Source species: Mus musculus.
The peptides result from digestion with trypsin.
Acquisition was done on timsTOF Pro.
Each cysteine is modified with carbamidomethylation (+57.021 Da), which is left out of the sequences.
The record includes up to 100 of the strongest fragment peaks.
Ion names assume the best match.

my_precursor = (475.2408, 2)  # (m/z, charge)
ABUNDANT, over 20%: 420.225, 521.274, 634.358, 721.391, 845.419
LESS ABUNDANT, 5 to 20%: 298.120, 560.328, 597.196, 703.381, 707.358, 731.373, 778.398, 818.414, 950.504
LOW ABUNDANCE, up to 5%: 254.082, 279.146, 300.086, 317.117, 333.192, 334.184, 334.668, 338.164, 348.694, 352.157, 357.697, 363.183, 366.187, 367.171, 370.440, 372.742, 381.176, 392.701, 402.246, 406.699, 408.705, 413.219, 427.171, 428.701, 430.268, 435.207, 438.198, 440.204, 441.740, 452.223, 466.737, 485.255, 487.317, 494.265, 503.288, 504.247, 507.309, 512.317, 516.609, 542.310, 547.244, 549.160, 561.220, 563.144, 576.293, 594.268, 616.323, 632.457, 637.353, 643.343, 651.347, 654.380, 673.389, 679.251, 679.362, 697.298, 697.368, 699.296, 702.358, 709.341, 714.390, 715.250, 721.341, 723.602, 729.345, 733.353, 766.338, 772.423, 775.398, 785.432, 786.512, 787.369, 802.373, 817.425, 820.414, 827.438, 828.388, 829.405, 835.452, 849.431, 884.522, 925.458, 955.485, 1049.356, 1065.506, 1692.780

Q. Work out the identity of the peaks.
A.
333.192  y3
420.225  y4
521.274  y5
634.358  y6
721.391  y7
504.247  y5-NH3
703.381  y7-H2O
817.425  y8-H2O
818.414  y8-NH3
298.120  b3-H2O

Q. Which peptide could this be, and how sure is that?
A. NNSITSSAR (99%)

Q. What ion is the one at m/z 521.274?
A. m/z 521.274 = y5; the last 5 residues (TSSAR), charge 1+.

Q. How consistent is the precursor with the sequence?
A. Referenced to the computed m/z of 475.2385, the error is +4.8 ppm.